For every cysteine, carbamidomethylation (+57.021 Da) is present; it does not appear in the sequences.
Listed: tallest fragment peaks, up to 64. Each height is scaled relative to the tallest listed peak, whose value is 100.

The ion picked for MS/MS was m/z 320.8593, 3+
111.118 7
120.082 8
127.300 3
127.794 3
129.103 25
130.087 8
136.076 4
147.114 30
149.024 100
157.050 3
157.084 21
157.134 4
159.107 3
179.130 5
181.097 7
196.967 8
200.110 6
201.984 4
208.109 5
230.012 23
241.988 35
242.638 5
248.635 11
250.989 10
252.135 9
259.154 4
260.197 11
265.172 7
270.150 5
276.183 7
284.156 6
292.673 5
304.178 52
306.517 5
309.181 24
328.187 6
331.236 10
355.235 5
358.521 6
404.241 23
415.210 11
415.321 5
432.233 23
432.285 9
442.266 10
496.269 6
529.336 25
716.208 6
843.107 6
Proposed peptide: RFQPTALK (0.99)
Formula: C44H73N13O11
Precursor error: +0.9 ppm
Share of listed intensity explained: 41%
Bond coverage: 6 of 7
Organism: Homo sapiens
Precursor neutral mass: 959.556 Da
Residues whose order the peaks leave open: R1-F2
Matched peaks:
120.082	F immonium
129.103	y1-H2O
130.087	y1-NH3
147.114	y1
208.109	b3-NH3 2+
260.197	y2
265.172	y5 2+
276.183	a2
304.178	b2
331.236	y3
404.241	a3
415.210	b3-NH3
432.233	b3
432.285	y4
529.336	y5

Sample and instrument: Species of origin: Homo sapiens. The protein sample was treated with trypsin for digestion. Precursor fragmentation: HCD.